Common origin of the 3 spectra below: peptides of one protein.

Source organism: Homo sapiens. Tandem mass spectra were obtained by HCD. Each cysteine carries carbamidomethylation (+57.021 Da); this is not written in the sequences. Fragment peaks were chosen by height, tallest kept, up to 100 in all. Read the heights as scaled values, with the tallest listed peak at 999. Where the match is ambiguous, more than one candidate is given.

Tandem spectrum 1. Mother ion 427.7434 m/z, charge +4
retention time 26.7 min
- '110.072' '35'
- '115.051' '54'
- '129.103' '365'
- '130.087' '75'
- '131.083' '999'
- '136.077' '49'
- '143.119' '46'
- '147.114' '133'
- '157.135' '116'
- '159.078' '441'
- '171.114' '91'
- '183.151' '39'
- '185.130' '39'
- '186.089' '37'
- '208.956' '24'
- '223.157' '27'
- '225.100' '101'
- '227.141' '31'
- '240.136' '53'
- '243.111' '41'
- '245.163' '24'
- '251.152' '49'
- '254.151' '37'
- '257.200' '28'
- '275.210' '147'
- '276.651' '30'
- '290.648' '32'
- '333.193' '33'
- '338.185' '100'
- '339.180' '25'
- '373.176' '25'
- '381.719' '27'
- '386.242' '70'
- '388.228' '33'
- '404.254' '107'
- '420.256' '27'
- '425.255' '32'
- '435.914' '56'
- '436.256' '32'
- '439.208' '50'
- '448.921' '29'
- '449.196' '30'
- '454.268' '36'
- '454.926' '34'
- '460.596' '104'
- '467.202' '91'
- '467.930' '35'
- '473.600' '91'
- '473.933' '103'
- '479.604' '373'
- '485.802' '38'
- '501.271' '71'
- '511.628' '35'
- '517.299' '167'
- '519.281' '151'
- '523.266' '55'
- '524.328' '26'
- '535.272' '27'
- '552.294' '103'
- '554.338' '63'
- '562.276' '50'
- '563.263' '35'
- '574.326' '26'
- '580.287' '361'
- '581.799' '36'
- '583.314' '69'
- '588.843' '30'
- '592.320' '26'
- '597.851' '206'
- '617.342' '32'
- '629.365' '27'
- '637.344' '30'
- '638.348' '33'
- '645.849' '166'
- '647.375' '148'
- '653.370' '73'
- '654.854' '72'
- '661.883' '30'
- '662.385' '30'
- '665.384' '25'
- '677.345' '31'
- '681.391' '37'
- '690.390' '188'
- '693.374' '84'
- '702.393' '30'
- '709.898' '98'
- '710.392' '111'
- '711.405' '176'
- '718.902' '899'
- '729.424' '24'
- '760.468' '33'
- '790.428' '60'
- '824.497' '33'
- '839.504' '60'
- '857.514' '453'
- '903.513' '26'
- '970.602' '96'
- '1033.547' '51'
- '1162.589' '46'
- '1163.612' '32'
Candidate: SALGGQSHLPIKDEKK
Estimated confidence: very high, 99%
Runners-up: none in contention
Fragment annotation: y1 +K 147.114, y2 +K 275.210, y3 +E 404.254, y4 +D 519.281, y5 +K 647.375, y6 +I 760.468, y7 +P 857.514, y8 +L 970.602, y8++ 485.802, y9++ +H 554.338, y10++ +S 597.851, y11++ +Q 661.883, y12++ +G 690.390, y12+++ 460.596, y13++ +G 718.902, y13+++ 479.604, y14+++ +L 517.299, y14++++ 388.228, b2 +SA 159.078, y1-H2O 129.103, y1-NH3 130.087, y2-H2O 257.200, y3-H2O 386.242, y4-H2O 501.271, y5-H2O 629.365, y7-H2O 839.504, y7-H2O++ 420.256, y10-H2O++ 588.843, y11-NH3++ 653.370, y12-H2O++ 681.391, y13-H2O++ 709.898, y13-NH3++ 710.392, b3-H2O 254.151, a2 131.083, internal GG 115.051, internal LG-CO 143.119, internal AL-CO 157.135, internal LG 171.114, internal AL 185.130, internal GQ 186.089, internal HL-CO 223.157, internal SH 225.100, internal GGQ 243.111, internal HL 251.152, internal SHL 338.185, internal KDE 373.176, internal PIKD 454.268, internal PIKDE 583.314, internal PIKDEK 711.405, Imm-H 110.072, y11++ isotope 662.385

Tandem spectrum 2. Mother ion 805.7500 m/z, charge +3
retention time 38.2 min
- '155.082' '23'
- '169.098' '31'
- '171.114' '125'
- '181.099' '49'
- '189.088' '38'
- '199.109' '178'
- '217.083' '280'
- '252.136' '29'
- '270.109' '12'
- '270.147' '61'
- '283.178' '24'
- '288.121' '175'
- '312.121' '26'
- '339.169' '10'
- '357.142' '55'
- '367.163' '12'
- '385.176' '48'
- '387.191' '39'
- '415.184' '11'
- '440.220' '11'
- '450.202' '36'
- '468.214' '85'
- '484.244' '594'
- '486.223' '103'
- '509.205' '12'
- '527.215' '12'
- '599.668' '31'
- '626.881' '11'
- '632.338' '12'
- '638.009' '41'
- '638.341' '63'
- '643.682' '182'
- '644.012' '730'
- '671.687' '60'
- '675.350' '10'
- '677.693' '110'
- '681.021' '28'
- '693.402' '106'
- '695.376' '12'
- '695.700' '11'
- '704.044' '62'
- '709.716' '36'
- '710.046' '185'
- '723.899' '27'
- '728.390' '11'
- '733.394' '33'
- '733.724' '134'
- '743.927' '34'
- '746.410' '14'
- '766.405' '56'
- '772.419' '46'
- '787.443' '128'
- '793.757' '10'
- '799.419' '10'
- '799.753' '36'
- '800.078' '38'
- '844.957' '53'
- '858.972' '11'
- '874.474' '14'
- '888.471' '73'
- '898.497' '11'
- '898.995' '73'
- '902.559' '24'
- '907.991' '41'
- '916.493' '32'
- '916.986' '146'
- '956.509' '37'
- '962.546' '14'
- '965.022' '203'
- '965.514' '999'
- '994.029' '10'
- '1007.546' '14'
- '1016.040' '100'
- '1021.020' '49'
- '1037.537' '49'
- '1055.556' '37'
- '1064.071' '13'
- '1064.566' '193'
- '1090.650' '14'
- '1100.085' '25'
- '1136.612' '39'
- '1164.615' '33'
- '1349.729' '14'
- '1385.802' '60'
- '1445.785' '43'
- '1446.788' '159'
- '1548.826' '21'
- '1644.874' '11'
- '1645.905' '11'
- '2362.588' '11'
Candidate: TDAPTPGSN[Deamidated]STPGLRPVPGKPPGVD
Estimated confidence: very high, 99%
Runners-up: none in contention
Fragment annotation: y4 387.191, y5 +P 484.244, y10 962.546, y14 1385.802, y14++ 693.402, y15++ +T 743.927, y16++ +S 787.443, y17++ +N[Deamidated] 844.957, y18++ +S 888.471, y19++ +G 916.986, y20++ +P 965.514, y21++ +T 1016.040, y22++ +P 1064.566, y22+++ 710.046, y23++ +A 1100.085, y23+++ 733.724, b2 +TD 217.083, b3 +A 288.121, b4 +P 385.176, b5 +T 486.223, y19-H2O++ 907.991, y20-H2O++ 956.509, y22-H2O++ 1055.556, b3-H2O 270.109, b4-H2O 367.163, b5-H2O 468.214, a2 189.088, prec-H2O+++ 799.753, prec-NH3+++ 800.078, internal PG 155.082, internal AP 169.098, internal GL 171.114, internal PT-H2O 181.099, internal PT 199.109, internal PPG 252.136, internal APT 270.147, internal PGK 283.178, internal PGSN[Deamidated] 357.142, internal PTPGS 440.220

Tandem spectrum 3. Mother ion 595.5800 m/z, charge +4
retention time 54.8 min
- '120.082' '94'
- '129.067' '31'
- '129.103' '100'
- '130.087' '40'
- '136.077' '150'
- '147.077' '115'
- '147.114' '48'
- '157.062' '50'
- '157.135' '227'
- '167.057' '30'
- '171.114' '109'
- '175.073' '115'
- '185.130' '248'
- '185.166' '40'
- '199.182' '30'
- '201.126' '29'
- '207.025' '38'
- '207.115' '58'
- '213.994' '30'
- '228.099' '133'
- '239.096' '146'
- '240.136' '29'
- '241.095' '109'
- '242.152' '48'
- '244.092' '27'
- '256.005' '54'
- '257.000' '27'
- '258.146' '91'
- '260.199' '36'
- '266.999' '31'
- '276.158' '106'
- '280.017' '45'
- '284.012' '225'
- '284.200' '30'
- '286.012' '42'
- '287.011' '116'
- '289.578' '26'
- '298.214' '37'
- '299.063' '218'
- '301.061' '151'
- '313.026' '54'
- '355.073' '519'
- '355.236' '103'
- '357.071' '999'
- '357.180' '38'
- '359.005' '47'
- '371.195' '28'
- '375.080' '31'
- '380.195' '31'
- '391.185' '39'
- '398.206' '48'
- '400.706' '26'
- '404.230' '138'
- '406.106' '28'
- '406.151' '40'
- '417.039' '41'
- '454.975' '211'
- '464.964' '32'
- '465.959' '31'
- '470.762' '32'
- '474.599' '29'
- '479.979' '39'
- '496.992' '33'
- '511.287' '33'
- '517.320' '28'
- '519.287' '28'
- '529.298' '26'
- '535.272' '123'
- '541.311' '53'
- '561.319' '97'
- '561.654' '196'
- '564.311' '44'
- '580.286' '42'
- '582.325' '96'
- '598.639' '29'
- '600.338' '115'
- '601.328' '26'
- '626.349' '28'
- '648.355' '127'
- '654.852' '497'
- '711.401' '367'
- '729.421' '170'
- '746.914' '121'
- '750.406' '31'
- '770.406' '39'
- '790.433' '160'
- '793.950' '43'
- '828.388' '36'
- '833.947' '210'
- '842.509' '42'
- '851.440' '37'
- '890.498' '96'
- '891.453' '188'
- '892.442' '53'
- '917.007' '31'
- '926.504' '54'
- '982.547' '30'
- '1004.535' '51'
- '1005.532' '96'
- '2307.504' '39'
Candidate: SSAGLLALSSALGGQSHLPIKDEK
Estimated confidence: very high, 99%
Runners-up: none in contention
Fragment annotation: y1 +K 147.114, y2 +E 276.158, y3 +D 391.185, y4 +K 519.287, y6 +PI 729.421, y7 +L 842.509, y11++ 626.349, y12++ +G 654.852, y13++ +L 711.401, y13+++ 474.599, y14++ +A 746.914, y15++ +S 790.433, y16++ +S 833.947, y17++ +L 890.498, y19++ +LA 982.547, b2 +SS 175.073, b6 529.298, b7 +A 600.338, y1-H2O 129.103, y1-NH3 130.087, y2-H2O 258.146, y18-H2O++ 917.007, b2-H2O 157.062, b3-H2O 228.099, b5-H2O 398.206, b6-H2O 511.287, b7-H2O 582.325, a2 147.077, internal AGL 242.152, internal GLL 284.200, internal LLA 298.214, internal AGLL 355.236

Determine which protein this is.
Transducin-like enhancer protein 4 (TLE4, Q04727).

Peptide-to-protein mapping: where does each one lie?
SSAGLLALSSALGGQSHLPIKDEK (165-188), SALGGQSHLPIKDEKK (174-189), TDAPTPGSNSTPGLRPVPGKPPGVD (330-354).

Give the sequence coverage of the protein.
Of 773 residues, they cover 50 (6%).